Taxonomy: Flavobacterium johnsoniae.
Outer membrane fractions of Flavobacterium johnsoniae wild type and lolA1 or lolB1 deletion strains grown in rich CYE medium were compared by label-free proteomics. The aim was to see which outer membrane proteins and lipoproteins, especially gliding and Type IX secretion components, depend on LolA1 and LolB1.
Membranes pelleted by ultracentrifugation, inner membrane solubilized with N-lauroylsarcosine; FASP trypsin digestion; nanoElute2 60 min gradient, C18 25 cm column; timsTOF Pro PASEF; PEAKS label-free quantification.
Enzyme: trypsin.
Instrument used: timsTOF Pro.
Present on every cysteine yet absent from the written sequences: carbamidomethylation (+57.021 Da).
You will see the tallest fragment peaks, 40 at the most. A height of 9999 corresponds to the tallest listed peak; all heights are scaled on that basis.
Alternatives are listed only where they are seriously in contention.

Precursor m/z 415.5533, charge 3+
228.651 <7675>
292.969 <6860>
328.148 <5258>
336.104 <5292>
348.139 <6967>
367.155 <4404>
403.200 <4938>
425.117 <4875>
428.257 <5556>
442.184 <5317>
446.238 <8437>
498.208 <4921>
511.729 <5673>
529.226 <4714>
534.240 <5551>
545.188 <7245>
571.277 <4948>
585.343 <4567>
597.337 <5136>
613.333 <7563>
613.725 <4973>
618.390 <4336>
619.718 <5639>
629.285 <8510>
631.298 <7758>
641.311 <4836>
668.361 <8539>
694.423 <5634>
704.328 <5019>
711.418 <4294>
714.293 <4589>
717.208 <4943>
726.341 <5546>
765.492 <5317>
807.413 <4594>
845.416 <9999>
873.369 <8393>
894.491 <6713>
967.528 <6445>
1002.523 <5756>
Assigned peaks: 711.418: y6; 403.200: b4; 534.240: b5
Interpretation: FPASMQSIVHK
Match confidence: 0.60
Observed mass: 1243.638 Da